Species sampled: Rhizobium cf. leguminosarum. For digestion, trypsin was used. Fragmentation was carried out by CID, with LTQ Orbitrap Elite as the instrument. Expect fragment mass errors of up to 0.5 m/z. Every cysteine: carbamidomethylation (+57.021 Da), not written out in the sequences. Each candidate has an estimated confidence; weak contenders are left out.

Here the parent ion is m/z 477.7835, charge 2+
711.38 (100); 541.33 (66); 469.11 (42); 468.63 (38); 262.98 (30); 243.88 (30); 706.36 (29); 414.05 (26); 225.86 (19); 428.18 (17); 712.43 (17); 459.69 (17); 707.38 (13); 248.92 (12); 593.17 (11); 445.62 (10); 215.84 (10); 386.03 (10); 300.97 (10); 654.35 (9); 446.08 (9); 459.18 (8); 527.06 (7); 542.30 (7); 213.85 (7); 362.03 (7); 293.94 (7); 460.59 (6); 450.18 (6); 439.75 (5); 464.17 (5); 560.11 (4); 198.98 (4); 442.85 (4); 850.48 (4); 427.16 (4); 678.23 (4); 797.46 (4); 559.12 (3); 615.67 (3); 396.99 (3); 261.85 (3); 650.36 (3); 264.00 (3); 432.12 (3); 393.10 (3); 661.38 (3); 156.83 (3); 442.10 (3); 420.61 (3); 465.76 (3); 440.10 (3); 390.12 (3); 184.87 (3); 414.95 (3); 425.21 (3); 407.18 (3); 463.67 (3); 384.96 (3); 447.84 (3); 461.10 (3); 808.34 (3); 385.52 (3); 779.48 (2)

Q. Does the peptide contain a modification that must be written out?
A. No.

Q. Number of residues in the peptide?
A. Length: 9 residues.

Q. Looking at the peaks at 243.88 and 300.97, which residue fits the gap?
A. That is a gap of 57.09, so it matches glycine (G) (residue mass 57.02).

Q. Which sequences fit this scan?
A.
1. NEGILPLAK (prob. 99%)

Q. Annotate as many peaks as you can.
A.
428.18,y4
541.33,y5
654.35,y6
711.38,y7
420.61,y8++
243.88,b2
300.97,b3
414.05,b4
808.34,b8
225.86,b2-H2O
396.99,b4-NH3
215.84,a2
469.11,precursor-H2O++
414.95,b4 iso1
542.30,y5 iso1
712.43,y7 iso1

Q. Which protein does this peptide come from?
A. Beta-D-glucoside glucohydrolase (HLI17_14835, A0A7Y2W6D1, Rhizobium laguerreae), residues 316 to 324.

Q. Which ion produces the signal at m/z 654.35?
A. m/z 654.35 corresponds to y6, i.e. the last 6 residues (ILPLAK), charge 1+.